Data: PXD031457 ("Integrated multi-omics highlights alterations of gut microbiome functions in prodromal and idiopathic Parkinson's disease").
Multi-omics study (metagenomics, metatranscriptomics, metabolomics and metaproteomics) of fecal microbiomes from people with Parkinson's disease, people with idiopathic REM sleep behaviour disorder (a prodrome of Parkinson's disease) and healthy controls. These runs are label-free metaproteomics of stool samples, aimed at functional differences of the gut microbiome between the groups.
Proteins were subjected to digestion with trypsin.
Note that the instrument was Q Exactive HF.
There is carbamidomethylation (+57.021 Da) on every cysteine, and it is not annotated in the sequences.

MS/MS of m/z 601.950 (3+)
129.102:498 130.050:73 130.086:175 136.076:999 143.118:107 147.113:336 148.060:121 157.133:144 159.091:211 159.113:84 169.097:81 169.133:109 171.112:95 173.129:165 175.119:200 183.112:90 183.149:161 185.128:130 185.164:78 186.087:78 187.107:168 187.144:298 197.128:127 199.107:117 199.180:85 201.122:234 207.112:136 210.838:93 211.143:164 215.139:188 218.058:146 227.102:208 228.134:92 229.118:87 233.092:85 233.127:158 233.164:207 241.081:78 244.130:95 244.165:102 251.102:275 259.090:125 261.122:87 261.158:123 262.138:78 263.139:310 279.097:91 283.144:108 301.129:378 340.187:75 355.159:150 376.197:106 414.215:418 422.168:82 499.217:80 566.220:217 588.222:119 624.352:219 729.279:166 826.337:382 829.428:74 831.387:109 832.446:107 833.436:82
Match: YHIPLPEQPYGSCDK
Reliability: 75%
Other possibilities: YHLPLPEQPYGSCDK (20%)
Mass alone cannot separate the I and L versions.
Neutral mass: 1802.828 Da
Explained peaks, taking the likeliest candidate:
129.102 498 y1-H2O
130.050 73 ?
130.086 175 y1-NH3
136.076 999 immonium Y
143.118 107 ?
147.113 336 y1
148.060 121 ?
157.133 144 ?
159.091 211 ?
159.113 84 ?
169.097 81 ?
169.133 109 ?
171.112 95 ?
173.129 165 ?
175.119 200 ?
183.112 90 ?
183.149 161 ?
185.128 130 ?
185.164 78 ?
186.087 78 ?
187.107 168 ?
187.144 298 ?
197.128 127 ?
199.107 117 ?
199.180 85 ?
201.122 234 ?
207.112 136 ?
210.838 93 ?
211.143 164 ?
215.139 188 ?
218.058 146 ?
227.102 208 ?
228.134 92 ?
229.118 87 ?
233.092 85 ?
233.127 158 ?
233.164 207 ?
241.081 78 ?
244.130 95 y2-H2O
244.165 102 ?
251.102 275 ?
259.090 125 ?
261.122 87 ?
261.158 123 ?
262.138 78 y2
263.139 310 ?
279.097 91 ?
283.144 108 ?
301.129 378 b2
340.187 75 internal LPE
355.159 150 internal PEQ
376.197 106 ?
414.215 418 b3
422.168 82 y3
499.217 80 ?
566.220 217 y5
588.222 119 ?
624.352 219 b5
729.279 166 y6
826.337 382 y7
829.428 74 ?
831.387 109 ?
832.446 107 b7-H2O
833.436 82 ?